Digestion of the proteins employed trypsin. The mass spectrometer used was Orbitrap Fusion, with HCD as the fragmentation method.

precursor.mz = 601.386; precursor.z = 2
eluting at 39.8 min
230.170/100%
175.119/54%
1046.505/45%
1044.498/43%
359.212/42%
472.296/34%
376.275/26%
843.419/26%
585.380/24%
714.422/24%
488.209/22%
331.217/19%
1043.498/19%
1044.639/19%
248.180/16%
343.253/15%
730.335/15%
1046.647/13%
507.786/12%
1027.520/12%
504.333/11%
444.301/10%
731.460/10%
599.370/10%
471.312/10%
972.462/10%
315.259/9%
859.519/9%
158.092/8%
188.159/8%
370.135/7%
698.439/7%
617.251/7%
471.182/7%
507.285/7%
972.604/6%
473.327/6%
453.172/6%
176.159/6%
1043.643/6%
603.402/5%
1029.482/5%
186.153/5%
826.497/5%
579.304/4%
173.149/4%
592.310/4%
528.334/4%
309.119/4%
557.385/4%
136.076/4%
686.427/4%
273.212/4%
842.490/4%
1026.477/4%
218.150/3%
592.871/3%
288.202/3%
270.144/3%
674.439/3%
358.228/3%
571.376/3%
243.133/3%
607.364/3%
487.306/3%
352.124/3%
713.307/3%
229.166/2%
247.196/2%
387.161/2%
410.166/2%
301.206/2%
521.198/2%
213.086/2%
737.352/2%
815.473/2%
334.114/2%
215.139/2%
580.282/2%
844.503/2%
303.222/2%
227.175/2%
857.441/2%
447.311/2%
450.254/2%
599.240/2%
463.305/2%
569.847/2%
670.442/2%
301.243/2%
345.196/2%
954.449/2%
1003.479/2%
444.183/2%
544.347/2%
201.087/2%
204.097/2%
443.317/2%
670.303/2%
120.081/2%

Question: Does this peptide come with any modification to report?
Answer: Yes. Mods: a TMT 6/10/11-plex tag on the N-terminus and a TMT 6/10/11-plex tag on K7.

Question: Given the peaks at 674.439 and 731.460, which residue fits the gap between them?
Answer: The match is glycine (G): gap 57.021, residue mass 57.021.

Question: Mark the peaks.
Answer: 376.275 y1; 504.333 y2; 603.402 y3; 674.439 y4; 731.460 y5; 859.519 y6; 343.253 b1; 471.312 b2; 528.334 b3; 599.370 b4; 698.439 b5; 826.497 b6; 487.306 y2-NH3; 842.490 y6-NH3; 315.259 a1; 443.317 a2; 571.376 a4; 670.442 a5; 592.871 p-NH3^2+; 230.170 cleaved tag

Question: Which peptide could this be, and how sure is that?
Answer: [TMT6plex]-LQGAVQK[TMT6plex]
Match confidence: 99%

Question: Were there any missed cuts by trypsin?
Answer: No missed sites.

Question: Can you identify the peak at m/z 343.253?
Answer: Ion: b1. m/z: 343.253. Corresponds to the first residue (L), charge 1+.

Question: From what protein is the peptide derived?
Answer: Ubiquitin-like modifier-activating enzyme ATG7 (Atg7, Q7JY94), residues 154 to 160.